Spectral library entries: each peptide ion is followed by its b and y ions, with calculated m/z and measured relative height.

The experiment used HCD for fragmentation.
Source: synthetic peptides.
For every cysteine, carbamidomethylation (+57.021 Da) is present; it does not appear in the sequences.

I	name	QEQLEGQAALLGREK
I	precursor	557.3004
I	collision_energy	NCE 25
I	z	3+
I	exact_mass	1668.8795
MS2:
(147.113, 1) [y1]
(258.108, 12) [b2]
(301.685, 3) [y5++]
(358.227, 7) [y6++]
(386.167, 3) [b3]
(393.745, 6) [y7++]
(429.264, 8) [y8++]
(489.278, 19) [y4]
(493.293, 3) [y9++]
(499.251, 1) [b4]
(521.804, 94) [y10++]
(586.325, 100) [y11++]
(602.362, 19) [y5]
(628.294, 3) [b5]
(642.867, 80) [y12++]
(706.896, 43) [y13++]
(715.446, 15) [y6]
(762.394, 2) [b14++]
(771.418, 11) [y14++]
(786.483, 8) [y7]
(813.374, 2) [b7]
(857.520, 7) [y8]
(884.411, 1) [b8]
(955.448, 3) [b9]
(1042.600, 1) [y10]
//

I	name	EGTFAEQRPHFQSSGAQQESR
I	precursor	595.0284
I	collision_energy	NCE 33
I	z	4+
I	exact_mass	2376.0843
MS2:
(175.119, 19) [y1]
(187.071, 6) [b2]
(260.130, 4) [y4++]
(262.151, 67) [y2]
(324.159, 4) [y5++]
(391.194, 60) [y3]
(519.252, 100) [y4]
(539.250, 3) [y10++]
(577.273, 7) [b10++]
(647.311, 32) [y5]
(650.807, 8) [b11++]
(697.331, 14) [y18+++]
(714.836, 8) [b12++]
(718.348, 7) [y6]
(750.021, 4) [y20+++]
(758.352, 12) [b13++]
(775.369, 23) [y7]
(807.890, 24) [y14++]
(830.379, 15) [b15++]
(862.401, 3) [y8]
(865.898, 17) [b16++]
(871.919, 4) [y15++]
(919.427, 6) [b8]
(929.927, 3) [b17++]
(936.441, 4) [y16++]
(949.433, 20) [y9]
(971.959, 9) [y17++]
(1153.538, 3) [b10]
//

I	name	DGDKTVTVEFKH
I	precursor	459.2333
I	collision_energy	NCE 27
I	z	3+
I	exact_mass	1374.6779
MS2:
(156.077, 83) [y1]
(173.056, 8) [b2]
(216.124, 8) [y3++]
(280.645, 10) [y4++]
(284.172, 15) [y2]
(288.083, 5) [b3]
(308.650, 1) [b6++]
(330.179, 29) [y5++]
(359.174, 18) [b7++]
(380.703, 31) [y6++]
(416.178, 13) [b4]
(430.237, 3) [y7++]
(431.240, 43) [y3]
(473.230, 1) [b9++]
(480.761, 7) [y8++]
(517.225, 30) [b5]
(544.809, 8) [y9++]
(560.283, 100) [y4]
(602.322, 13) [y10++]
(610.812, 1) [b11++]
(616.294, 51) [b6]
(630.833, 10) [y11++]
(659.351, 48) [y5]
(717.341, 57) [b7]
(760.399, 21) [y6]
(816.410, 10) [b8]
(859.467, 2) [y7]
(945.452, 3) [b9]
(960.515, 2) [y8]
(1092.521, 2) [b10]
//

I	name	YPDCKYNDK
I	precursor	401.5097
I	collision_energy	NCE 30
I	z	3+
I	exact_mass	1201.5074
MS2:
(147.113, 25) [y1]
(261.123, 5) [b2]
(262.140, 22) [y2]
(334.174, 1) [y5++]
(376.183, 18) [y3]
(414.189, 49) [y6++]
(471.703, 31) [y7++]
(520.229, 100) [y8++]
(539.246, 48) [y4]
(664.276, 7) [b5]
(667.341, 20) [y5]
(827.372, 34) [y6]
(942.399, 41) [y7]
//

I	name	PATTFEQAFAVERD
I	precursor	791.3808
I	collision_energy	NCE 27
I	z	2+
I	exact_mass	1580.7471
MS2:
(134.045, 2) [y1]
(169.097, 65) [b2]
(270.145, 60) [b3]
(290.146, 17) [y2]
(371.193, 26) [b4]
(419.188, 38) [y3]
(518.257, 47) [y4]
(518.261, 47) [b5]
(589.294, 43) [y5]
(606.288, 3) [y10++]
(647.304, 26) [b6]
(656.812, 3) [y11++]
(707.336, 8) [y12++]
(724.862, 24) [b13++]
(736.362, 67) [y6]
(775.362, 17) [b7]
(807.400, 73) [y7]
(846.399, 17) [b8]
(935.458, 73) [y8]
(993.468, 9) [b9]
(1064.501, 100) [y9]
(1064.505, 100) [b10]
(1163.573, 7) [b11]
(1211.569, 74) [y10]
(1312.617, 54) [y11]
(1413.664, 56) [y12]
(1484.702, 23) [y13]
//

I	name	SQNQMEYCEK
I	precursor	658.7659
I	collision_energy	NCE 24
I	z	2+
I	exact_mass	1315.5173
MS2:
(147.113, 6) [y1]
(216.098, 81) [b2]
(276.155, 7) [y2]
(330.141, 9) [b3]
(436.186, 17) [y3]
(458.199, 14) [b4]
(551.221, 19) [y8++]
(589.240, 9) [b5]
(599.249, 30) [y4]
(728.292, 36) [y5]
(859.332, 56) [y6]
(987.391, 25) [y7]
(1101.434, 100) [y8]
//

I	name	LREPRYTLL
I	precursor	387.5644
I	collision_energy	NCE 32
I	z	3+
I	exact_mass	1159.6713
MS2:
(132.102, 82) [y1]
(270.192, 13) [b2]
(326.698, 62) [b5++]
(399.235, 36) [b3]
(408.230, 18) [b6++]
(458.754, 100) [b7++]
(496.288, 4) [b4]
(515.296, 17) [b8++]
(916.500, 8) [b7]
//

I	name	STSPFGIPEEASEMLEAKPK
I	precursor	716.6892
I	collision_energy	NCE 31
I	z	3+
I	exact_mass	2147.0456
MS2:
(147.113, 8) [y1]
(189.087, 11) [b2]
(244.166, 24) [y2]
(372.261, 4) [y3]
(408.736, 5) [y7++]
(443.298, 9) [y4]
(473.257, 3) [y8++]
(516.773, 5) [y9++]
(572.340, 15) [y5]
(681.334, 3) [y12++]
(685.424, 16) [y6]
(729.861, 100) [y13++]
(786.403, 6) [y14++]
(814.914, 20) [y15++]
(816.465, 14) [y7]
(888.448, 14) [y16++]
(936.974, 15) [y17++]
(945.507, 7) [y8]
(980.490, 8) [y18++]
(1032.539, 11) [y9]
(1103.577, 7) [y10]
(1232.619, 6) [y11]
(1361.662, 3) [y12]
(1458.714, 37) [y13]
//

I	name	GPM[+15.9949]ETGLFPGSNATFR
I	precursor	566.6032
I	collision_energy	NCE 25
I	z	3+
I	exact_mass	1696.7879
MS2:
(155.081, 4) [b2]
(175.119, 8) [y1]
(425.214, 100) [y8++]
(431.159, 8) [b4]
(494.272, 5) [y4]
(498.749, 12) [y9++]
(532.207, 6) [b5]
(589.229, 8) [b6]
(608.315, 7) [y5]
(695.347, 6) [y6]
(702.313, 44) [b7]
(752.369, 22) [y7]
(849.421, 36) [y8]
(1003.455, 3) [b10]
//

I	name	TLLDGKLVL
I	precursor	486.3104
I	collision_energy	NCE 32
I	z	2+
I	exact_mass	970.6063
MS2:
(132.102, 27) [y1]
(215.139, 100) [b2]
(231.170, 6) [y2]
(328.223, 4) [b3]
(344.254, 2) [y3]
(371.229, 1) [b7++]
(379.245, 2) [y7++]
(443.250, 3) [b4]
(472.349, 4) [y4]
(500.271, 1) [b5]
(529.371, 20) [y5]
(628.366, 7) [b6]
(644.398, 33) [y6]
(741.451, 19) [b7]
(757.482, 48) [y7]
(840.519, 5) [b8]
(870.566, 1) [y8]
//

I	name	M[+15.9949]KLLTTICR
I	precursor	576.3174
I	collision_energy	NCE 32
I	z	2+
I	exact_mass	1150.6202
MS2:
(175.119, 12) [y1]
(276.138, 40) [b2]
(335.150, 6) [y2]
(389.222, 39) [b3]
(448.234, 6) [y3]
(502.306, 7) [b4]
(502.800, 5) [y8++]
(549.281, 20) [y4]
(603.353, 1) [b5]
(650.329, 59) [y5]
(763.413, 100) [y6]
(817.485, 1) [b7]
(876.497, 90) [y7]
(977.516, 1) [b8]
(1004.592, 6) [y8]
//

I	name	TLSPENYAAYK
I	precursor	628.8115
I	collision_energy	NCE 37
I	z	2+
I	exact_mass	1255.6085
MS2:
(147.113, 95) [y1]
(215.139, 100) [b2]
(310.176, 29) [y2]
(381.213, 24) [y3]
(452.250, 35) [y4]
(478.230, 74) [y8++]
(729.357, 34) [y6]
(858.399, 36) [y7]
(955.452, 35) [y8]
//

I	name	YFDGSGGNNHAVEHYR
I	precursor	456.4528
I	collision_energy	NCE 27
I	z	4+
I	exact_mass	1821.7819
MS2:
(175.119, 10) [y1]
(238.124, 6) [y3++]
(311.139, 12) [b2]
(338.182, 7) [y2]
(387.698, 3) [y6++]
(399.523, 5) [y10+++]
(418.531, 17) [y11+++]
(426.166, 4) [b3]
(447.541, 19) [y12+++]
(456.228, 85) [y7++]
(466.548, 7) [y13+++]
(475.241, 13) [y3]
(504.891, 2) [y14+++]
(513.249, 8) [y8++]
(570.271, 8) [y9++]
(598.781, 30) [y10++]
(604.284, 21) [y4]
(610.260, 5) [b12++]
(627.292, 100) [y11++]
(670.808, 47) [y12++]
(699.319, 54) [y13++]
(703.352, 18) [y5]
(756.832, 28) [y14++]
(774.389, 19) [y6]
(911.448, 6) [y7]
//